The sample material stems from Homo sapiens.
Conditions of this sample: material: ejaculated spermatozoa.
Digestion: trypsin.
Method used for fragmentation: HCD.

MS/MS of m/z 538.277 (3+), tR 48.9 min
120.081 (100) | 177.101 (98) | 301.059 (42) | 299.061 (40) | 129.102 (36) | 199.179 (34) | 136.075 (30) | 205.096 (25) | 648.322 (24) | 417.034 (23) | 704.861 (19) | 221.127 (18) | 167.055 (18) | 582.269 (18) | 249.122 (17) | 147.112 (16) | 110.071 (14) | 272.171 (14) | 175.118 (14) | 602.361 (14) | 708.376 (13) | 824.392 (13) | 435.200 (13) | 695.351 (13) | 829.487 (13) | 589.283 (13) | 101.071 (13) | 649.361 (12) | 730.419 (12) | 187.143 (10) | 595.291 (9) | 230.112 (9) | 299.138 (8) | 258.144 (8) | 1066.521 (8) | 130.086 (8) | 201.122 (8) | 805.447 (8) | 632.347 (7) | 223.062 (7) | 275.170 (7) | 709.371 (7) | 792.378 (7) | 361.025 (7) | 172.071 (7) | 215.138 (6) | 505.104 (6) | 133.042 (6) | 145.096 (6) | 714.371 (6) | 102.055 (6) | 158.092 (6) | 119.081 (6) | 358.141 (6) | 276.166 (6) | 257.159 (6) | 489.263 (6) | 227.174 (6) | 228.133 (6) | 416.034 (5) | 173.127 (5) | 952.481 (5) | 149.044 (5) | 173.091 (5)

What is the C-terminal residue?
K, that is, lysine.

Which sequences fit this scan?
GFLTQNKEIFC[Carbamidomethyl]QK
Conf.: secure

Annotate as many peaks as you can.
120.081: immonium F, 177.101: a2, 129.102: y1-H2O, 205.096: b2, 648.322: y10^2+, 704.861: y11^2+, 582.269: y4, 147.112: y1, 824.392: y6, 435.200: y3, 695.351: y5, 589.283: y9-NH3^2+, 101.071: immonium Q, 187.143: int LT-CO, 230.112: int TQ, 258.144: y2-NH3, 1066.521: y8, 130.086: y1-NH3, 275.170: y2, 215.138: int LT, 133.042: immonium C(cam), 102.055: immonium E, 257.159: y2-H2O, 952.481: y7

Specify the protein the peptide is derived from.
Four and a half LIM domains protein 5 (FHL5, Q5TD97), residues 263 to 275.

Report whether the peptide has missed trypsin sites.
1; cleavage was missed after K7.